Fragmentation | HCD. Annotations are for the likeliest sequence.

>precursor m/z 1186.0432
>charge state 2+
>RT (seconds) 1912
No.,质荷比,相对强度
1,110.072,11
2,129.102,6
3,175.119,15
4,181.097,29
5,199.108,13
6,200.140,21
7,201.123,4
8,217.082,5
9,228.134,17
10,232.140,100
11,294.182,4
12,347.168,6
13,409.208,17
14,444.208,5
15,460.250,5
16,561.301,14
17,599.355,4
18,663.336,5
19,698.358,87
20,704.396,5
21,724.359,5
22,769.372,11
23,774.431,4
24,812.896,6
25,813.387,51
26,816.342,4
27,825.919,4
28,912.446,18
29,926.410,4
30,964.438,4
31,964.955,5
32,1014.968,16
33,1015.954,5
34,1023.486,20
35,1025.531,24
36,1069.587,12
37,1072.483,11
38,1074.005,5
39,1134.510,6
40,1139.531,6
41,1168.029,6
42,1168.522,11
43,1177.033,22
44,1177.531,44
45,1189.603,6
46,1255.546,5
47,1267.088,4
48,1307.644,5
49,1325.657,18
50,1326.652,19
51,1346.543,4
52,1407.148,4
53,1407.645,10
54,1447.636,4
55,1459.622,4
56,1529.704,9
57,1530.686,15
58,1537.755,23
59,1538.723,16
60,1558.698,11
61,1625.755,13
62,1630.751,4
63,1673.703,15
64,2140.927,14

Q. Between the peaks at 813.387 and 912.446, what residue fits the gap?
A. The spacing comes out at 99.059. That corresponds to valine (V), residue mass 99.068.

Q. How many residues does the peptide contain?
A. It contains 21 residues.

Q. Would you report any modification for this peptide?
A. No reportable modification.

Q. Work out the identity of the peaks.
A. [(232.140, "y2"), (698.358, "y6"), (813.387, "y7"), (1177.531, "prec-NH3^2"), (1025.531, "y9"), (1537.755, "y13"), (1177.033, "prec-H2O^2"), (200.140, "a2"), (1326.652, "y11+i"), (912.446, "y8"), (1325.657, "y11"), (228.134, "b2"), (1014.968, "y18^2"), (175.119, "y1"), (1673.703, "b15"), (561.301, "y5"), (1072.483, "y19^2"), (769.372, "y13^2"), (110.072, "immonium H"), (1558.698, "b14"), (347.168, "y3"), (812.896, "y14^2"), (444.208, "b4"), (217.082, "int(DT)"), (1307.644, "y11-H2O"), (663.336, "y11^2"), (460.250, "y4"), (1459.622, "b13"), (1346.543, "b12"), (816.342, "b8-H2O"), (964.438, "y17^2")]

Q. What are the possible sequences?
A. NIDTSSESPDHYLVDHTLDGR
How sure: almost certain, 99%

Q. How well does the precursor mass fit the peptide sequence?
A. Error -0.2 ppm vs. calculated m/z 1186.0435.

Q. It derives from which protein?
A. Fatty acid synthase (FASN, P49327), residues 863 to 883.

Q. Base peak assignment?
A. The ion observed at m/z 232.140 is y2. It represents the last 2 residues (GR), charge 1+.